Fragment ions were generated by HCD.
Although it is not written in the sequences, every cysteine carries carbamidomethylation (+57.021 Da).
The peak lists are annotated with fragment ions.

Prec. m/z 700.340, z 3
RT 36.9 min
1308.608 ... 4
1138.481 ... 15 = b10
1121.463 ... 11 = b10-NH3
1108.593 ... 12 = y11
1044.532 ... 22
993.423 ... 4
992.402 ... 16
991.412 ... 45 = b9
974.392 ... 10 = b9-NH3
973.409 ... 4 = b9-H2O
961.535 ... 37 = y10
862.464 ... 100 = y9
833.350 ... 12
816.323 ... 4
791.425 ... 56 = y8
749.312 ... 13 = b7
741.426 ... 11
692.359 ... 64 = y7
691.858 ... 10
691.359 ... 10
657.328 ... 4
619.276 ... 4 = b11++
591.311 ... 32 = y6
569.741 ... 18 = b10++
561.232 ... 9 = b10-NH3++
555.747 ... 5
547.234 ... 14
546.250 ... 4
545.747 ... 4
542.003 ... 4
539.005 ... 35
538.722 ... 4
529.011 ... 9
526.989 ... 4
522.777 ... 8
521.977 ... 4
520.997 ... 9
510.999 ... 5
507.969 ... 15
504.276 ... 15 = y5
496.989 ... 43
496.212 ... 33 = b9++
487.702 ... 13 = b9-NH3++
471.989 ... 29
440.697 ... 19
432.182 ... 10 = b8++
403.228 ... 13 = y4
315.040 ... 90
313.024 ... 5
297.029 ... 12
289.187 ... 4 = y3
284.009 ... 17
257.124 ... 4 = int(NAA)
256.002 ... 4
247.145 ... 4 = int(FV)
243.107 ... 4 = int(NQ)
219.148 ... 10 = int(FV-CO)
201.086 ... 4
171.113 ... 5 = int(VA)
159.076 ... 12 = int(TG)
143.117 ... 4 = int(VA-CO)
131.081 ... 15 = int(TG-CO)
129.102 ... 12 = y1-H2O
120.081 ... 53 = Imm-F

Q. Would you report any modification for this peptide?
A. Yes. Mods: oxidation on M5.

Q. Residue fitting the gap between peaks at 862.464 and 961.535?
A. The observed gap, 99.071, agrees with the residue mass of valine (V), 99.068.

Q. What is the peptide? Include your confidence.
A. ATGKM(ox)DENQFVAVTSTNAAK
Chance of being right: 99%
Next best: none

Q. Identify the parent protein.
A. Dihydropyrimidinase-related protein 1 (CRMP1, Q14194), residues 371 to 390 (not unique: other genes encoding it, 1).

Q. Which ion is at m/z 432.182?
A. The ion b8++ gives the peak at m/z 432.182; it corresponds to the first 8 residues (ATGKMDEN), charge 2+.

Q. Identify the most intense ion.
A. m/z 862.464 is y9: the last 9 residues (AVTSTNAAK), charge 1+.